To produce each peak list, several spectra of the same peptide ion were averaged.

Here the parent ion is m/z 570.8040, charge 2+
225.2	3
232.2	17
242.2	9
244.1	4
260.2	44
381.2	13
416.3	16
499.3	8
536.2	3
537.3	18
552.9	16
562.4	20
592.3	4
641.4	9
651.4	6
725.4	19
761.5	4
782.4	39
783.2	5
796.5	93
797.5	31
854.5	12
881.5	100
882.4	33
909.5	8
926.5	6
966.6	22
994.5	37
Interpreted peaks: b3 232.2 | y2-H2O 242.2 | y2 260.2 | y4 416.3 | b6-H2O 592.3 | y6-H2O 641.4 | b7 725.4 | b8 782.4 | b8 13C 783.2 | y7 796.5 | y7 13C 797.5 | b9 881.5 | b9 13C 882.4 | y8 909.5 | y9 966.6 | b10 994.5
Putative peptide: SSGIHQDGVLK
How sure: almost certain
Mods: none | Chemical formula: C48H81N15O17 | Calculated monoisotopic mass: 1139.5935 Da | Matched intensity: 81% | Organism: Escherichia coli

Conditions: Origin (species): Escherichia coli. Fragmentation by HCD. Fragment tolerance: 0.5 m/z.